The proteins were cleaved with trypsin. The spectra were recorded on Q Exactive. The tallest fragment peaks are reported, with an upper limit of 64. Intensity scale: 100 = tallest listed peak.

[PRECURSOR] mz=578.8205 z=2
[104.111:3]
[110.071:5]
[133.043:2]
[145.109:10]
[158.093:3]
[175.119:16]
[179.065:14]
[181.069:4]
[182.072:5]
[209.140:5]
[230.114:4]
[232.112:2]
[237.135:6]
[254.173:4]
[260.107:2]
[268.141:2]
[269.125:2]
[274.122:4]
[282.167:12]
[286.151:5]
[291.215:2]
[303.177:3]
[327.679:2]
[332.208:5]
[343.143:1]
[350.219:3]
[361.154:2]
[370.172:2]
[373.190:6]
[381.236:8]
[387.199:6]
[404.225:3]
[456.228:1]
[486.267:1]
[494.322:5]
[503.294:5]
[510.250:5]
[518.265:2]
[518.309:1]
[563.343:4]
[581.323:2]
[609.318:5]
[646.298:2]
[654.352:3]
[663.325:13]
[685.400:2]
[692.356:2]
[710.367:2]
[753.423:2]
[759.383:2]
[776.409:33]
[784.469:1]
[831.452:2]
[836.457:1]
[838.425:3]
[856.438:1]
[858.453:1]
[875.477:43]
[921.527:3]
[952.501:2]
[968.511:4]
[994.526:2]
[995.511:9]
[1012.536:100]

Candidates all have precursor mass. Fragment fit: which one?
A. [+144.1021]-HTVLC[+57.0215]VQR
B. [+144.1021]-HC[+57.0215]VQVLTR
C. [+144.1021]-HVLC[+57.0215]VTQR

Candidate C. Totals of matched b and y ions: 4 for A, 3 for B and 13 for C.

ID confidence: 99%
Marked peaks:
imm. H 110.07
imm. C(cam) 133.04
whole tag 145.11
y1-NH3 158.09
y1 175.12
int TQ 230.11
int C[+57.0215]V-CO 232.11
a1 254.17
int C[+57.0215]V 260.11
int LC[+57.0215] 274.12
b1 282.17
y2-NH3 286.15
y2 303.18
b4^2 327.68
int C[+57.0215]VT-H2O 343.14
int C[+57.0215]VT 361.15
int VLC[+57.0215] 373.19
b2 381.24
y3-NH3 387.20
y3 404.23
y4-NH3 486.27
b3 494.32
y4 503.29
y5-NH3 646.30
b4 654.35
y5 663.33
b5 753.42
y6-NH3 759.38
y6 776.41
b6-H2O 836.46
y7-NH3 858.45
y7 875.48